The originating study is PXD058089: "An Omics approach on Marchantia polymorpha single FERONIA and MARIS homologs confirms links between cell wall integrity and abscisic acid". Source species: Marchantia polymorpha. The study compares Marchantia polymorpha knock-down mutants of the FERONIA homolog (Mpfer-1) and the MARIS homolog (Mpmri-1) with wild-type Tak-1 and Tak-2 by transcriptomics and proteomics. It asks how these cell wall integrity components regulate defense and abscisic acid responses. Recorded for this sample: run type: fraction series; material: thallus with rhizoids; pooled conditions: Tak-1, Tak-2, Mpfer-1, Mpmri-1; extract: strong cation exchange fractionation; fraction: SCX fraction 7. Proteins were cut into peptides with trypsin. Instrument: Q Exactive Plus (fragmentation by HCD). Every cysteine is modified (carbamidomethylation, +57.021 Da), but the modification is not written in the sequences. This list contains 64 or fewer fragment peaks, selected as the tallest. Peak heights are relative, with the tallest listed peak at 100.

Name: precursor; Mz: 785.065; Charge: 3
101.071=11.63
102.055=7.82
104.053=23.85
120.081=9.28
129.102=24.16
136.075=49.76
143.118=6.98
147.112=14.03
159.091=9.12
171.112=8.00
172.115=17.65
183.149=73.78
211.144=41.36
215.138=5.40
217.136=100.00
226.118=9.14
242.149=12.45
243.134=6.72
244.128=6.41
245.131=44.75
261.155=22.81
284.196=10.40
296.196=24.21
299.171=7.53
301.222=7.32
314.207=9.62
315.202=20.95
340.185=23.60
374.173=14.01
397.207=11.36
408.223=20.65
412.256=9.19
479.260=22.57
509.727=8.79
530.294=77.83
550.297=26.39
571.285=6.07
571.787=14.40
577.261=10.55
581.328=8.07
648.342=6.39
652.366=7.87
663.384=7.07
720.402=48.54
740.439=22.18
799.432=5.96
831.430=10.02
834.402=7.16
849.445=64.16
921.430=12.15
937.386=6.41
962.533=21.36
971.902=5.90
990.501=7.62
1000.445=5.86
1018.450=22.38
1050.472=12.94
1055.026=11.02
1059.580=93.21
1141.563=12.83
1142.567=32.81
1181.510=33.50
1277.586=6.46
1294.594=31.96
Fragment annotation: 147.11 = y1, 261.16 = y2, 408.22 = y3, 479.26 = y4, 550.30 = y5, 663.38 = y6, 720.40 = y7, 849.45 = y8, 962.53 = y9, 1059.58 = y10, 530.29 = y10++, 990.50 = y18++, 1055.03 = y19++, 245.13 = b2, 374.17 = b3, 1018.45 = b9, 509.73 = b9++, 1181.51 = b10, 1294.59 = b11, 129.10 = y1-H2O, 244.13 = y2-NH3, 831.43 = y8-H2O, 1000.45 = b9-H2O, 217.14 = a2, 143.12 = int GL-CO, 171.11 = int GL, 183.15 = int LP-CO, 211.14 = int LP, 215.14 = int LE-CO, 242.15 = int GLA, 243.13 = int LE, 340.19 = int PIE, 397.21 = int PIEG, 581.33 = int PIEGLA, 102.06 = imm E, 104.05 = imm M, 120.08 = imm F, 136.08 = imm Y
Hits: {"MLESGENKEYLPIEGLAAFNK": "99%"}
PTMs: none
Molecular formula: C105H165N25O34S
Calculated mass: 2352.1671 Da
Bond coverage: 14 of 20
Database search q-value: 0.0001